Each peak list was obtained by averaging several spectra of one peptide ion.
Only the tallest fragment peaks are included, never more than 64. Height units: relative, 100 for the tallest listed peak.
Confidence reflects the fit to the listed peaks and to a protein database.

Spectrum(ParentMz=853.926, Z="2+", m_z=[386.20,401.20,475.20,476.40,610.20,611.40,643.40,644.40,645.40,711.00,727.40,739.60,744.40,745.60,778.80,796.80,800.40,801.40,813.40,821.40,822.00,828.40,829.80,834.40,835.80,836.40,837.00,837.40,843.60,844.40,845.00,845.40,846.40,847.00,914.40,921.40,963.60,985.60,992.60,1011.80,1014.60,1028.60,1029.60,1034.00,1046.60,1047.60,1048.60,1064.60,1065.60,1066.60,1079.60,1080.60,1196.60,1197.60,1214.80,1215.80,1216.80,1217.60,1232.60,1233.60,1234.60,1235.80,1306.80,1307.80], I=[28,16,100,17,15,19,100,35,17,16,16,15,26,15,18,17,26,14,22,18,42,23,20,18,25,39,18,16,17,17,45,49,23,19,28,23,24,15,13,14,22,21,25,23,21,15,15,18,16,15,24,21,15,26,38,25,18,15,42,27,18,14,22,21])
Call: SSIINLSM(ox)TTPAPC(cam)KA
Match probability: 90%
Close rivals: none
Mods: oxidation on M8 and carbamidomethylation on C14
Formula: C71H123N19O25S2
Bonds covered: 7 of 15
Ions assigned: 643.40 y6; 475.20 y4; 845.40 y8; 845.00 precursor-H2O++; 1232.60 b12; 644.40 y6 iso1; 1233.60 b12 iso1; 744.40 y7; 963.60 b9; 1079.60 y10; 846.40 y8 iso1; 828.40 y8-NH3; 1306.80 y12; 1307.80 y12 iso1; 1046.60 b10-H2O; 1080.60 y10 iso1; 611.40 b6-NH3; 1064.60 b10; 476.40 y4 iso1; 401.20 b4; 727.40 y7-NH3; 1065.60 b10 iso1; 1047.60 b10-H2O iso1; 745.60 y7 iso1; 992.60 y9

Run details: The sample material stems from Danio rerio. Fragment ions were generated by CID. Low-resolution MS/MS; allow 0.5 m/z on fragment masses.